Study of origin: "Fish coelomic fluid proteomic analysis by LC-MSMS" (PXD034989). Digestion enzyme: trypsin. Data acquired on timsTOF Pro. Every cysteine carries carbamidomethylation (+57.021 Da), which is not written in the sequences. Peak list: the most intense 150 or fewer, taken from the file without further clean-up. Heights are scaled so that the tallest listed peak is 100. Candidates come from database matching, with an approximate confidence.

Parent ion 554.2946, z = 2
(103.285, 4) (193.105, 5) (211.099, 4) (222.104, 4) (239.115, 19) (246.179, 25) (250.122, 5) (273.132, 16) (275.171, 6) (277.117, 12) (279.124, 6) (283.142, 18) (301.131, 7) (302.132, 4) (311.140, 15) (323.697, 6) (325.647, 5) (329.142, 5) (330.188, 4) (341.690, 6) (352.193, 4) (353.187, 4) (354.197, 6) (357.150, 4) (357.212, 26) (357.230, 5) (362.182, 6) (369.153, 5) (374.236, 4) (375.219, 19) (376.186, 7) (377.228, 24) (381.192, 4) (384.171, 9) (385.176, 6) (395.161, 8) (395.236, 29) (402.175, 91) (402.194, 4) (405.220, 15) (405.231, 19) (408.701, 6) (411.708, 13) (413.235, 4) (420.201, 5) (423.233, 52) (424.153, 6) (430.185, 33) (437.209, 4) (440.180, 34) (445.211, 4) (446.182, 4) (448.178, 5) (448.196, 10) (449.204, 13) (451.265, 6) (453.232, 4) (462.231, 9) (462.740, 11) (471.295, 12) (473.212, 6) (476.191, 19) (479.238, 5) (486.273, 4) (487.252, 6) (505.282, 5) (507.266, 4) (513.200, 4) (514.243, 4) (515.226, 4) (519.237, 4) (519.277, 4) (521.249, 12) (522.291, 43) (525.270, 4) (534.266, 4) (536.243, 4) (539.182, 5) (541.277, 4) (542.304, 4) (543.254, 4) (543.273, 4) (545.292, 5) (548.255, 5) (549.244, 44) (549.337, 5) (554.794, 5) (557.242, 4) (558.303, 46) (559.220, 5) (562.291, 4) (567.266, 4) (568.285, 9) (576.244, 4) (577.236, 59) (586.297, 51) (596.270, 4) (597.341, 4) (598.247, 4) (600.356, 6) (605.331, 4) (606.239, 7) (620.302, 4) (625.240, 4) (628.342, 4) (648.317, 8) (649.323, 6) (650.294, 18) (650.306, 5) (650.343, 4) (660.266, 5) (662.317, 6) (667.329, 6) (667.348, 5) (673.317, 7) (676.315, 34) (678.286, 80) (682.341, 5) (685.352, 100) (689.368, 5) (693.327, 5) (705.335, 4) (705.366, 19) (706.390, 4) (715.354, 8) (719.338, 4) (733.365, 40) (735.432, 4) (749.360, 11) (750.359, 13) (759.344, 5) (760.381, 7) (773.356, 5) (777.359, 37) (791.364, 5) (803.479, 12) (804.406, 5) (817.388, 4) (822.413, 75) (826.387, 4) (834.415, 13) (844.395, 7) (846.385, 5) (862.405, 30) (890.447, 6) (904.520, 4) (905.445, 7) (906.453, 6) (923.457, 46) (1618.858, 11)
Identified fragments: 246.179 [y2 +VK]; 375.219 [y3 +E]; 522.291 [y4 +F]; 685.352 [y5 +Y]; 822.413 [y6 +H]; 411.708 [y6^2+]; 923.457 [y7 +T]; 462.231 [y7^2+]; 423.233 [b4]; 586.297 [b5 +Y]; 733.365 [b6 +F]; 862.405 [b7 +E]; 357.212 [y3-H2O]; 667.348 [y5-H2O]; 804.406 [y6-H2O]; 905.445 [y7-H2O]; 453.232 [y7-H2O^2+]; 405.220 [b4-H2O]; 568.285 [b5-H2O]; 715.354 [b6-H2O]; 844.395 [b7-H2O]; 395.236 [a4]; 558.303 [a5]; 705.366 [a6]; 834.415 [a7]; 545.292 [p-H2O^2+]; 352.193 [internal-ITH]; 376.186 [internal-FEV]; 402.175 [internal-THY]; 440.180 [internal-YFE]; 448.196 [internal-HYF]; 549.244 [internal-THYF]; 577.236 [internal-HYFE]; 906.453 [y7-H2O M+1]
Best candidate: AITHYFEVK (very high)
Mods: none
Elemental formula: C53H78N12O14
Theoretical neutral mass: 1106.5760 Da
Bonds covered: 6 of 8
From protein: Alpha-2-macroglobulin (LOC113115116, A0A6P6QYB1)
Observed mass: 1106.575 Da
Order not shown by the fragments: A1-I2, V8-K9